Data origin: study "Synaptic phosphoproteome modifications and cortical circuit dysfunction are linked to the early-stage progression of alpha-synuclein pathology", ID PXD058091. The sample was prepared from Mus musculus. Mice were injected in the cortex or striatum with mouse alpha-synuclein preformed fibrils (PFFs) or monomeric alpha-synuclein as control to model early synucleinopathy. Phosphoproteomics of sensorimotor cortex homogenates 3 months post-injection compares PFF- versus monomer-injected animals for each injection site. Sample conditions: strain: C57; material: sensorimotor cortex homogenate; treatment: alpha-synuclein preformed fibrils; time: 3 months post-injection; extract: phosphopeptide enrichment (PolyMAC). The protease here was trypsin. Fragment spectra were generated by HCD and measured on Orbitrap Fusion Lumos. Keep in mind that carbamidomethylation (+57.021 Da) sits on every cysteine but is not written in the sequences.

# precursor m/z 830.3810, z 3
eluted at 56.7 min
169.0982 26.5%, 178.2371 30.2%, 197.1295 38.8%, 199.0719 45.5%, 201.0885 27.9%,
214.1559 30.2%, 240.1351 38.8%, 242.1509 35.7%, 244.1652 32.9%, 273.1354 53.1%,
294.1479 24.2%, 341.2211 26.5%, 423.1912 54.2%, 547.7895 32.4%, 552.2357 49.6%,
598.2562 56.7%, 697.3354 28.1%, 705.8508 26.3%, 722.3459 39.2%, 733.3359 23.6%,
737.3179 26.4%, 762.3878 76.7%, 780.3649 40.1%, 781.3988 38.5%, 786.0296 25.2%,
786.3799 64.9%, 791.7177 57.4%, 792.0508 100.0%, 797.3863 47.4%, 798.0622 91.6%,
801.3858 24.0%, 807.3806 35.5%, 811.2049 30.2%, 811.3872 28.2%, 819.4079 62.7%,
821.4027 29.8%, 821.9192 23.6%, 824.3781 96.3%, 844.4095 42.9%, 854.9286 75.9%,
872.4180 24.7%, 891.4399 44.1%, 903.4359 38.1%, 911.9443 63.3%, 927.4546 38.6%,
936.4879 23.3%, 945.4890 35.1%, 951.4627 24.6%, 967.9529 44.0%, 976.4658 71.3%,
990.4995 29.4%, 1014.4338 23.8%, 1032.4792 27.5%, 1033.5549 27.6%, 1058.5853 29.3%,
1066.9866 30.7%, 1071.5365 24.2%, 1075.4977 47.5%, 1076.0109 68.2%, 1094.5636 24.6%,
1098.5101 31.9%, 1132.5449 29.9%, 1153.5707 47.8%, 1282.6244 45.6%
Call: QLS[+79.9663]EENANLQEYVEKETQEK
Chance of being right: 0.98
Modifications: phosphorylation on S3 | Theoretical neutral mass: 2488.1007 Da | Precursor error: +8.2 ppm | Share of listed intensity explained: 34% | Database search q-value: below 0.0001 | Species: Mus musculus | Observed mass: 2488.121 Da | Stretches of unproven order: Q1-L2, S3-E4, N8-L9, K15-K20
Annotation:
762.39 y(6)
891.44 y(7) +E
990.50 y(8) +V
1153.57 y(9) +Y
1282.62 y(10) +E
705.85 y(11)^2+ +Q
819.41 y(13)^2+ +NL
854.93 y(14)^2+ +A
911.94 y(15)^2+ +N
976.47 y(16)^2+ +E
242.15 b(2) +QL
697.34 y(11)-NH3^2+
903.44 y(15)-NH3^2+
967.95 y(16)-NH3^2+
1032.48 y(17)-NH3^2+
1075.50 y(18)-H3PO4^2+
214.16 a(2)
824.38 parent-H2O^3+